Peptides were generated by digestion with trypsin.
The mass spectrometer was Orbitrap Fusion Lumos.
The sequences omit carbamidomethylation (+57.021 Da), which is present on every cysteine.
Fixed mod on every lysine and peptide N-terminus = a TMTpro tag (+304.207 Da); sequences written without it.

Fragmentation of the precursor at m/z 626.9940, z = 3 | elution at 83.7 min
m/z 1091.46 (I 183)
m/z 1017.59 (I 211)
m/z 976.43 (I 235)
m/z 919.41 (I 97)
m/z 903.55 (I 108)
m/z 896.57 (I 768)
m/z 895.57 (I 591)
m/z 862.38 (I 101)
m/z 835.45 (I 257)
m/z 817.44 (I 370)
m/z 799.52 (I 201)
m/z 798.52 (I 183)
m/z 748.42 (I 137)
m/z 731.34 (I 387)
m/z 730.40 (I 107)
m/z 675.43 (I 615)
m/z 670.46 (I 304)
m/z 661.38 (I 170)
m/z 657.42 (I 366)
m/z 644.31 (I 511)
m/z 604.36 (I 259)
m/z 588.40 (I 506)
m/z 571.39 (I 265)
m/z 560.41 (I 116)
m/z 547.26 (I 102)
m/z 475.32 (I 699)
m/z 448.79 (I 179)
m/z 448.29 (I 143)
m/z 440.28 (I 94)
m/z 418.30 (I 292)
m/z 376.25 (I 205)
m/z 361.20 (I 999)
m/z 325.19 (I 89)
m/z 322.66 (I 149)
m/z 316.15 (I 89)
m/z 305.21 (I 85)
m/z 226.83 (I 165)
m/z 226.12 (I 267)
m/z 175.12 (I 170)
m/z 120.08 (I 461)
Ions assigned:
y1 175.12
whole tag 305.21
int. SLD 316.15
y5++ 322.66
y2 361.20
b1 418.30
b2 475.32
y4 547.26
a3 560.41
b3 588.40
y5 644.31
b4-H2O 657.42
b4 675.43
y6 731.34
y7 862.38
b6 903.55
y8 919.41
y9 976.43
b8 1017.59
y10 1091.46
Possible sequences:
1) IGLSLDGGMSPADWR | almost certain, 99%
Modifications: only the fixed ones; Elemental formula: C76[13C]7H132N20[15N]2O25S; Precursor error: -1.5 ppm; Measured neutral mass: 1877.960 Da; Order taken from the database: A12-D13
Further peaks fit a co-eluting peptide: AVEGSSFPQVALLVR, 3+, precursor 626.37. Ions: y5 571.39, b3 604.36, b4 661.38, y6 670.46, b5 748.42, y7 798.52, b6 835.45, y8 895.57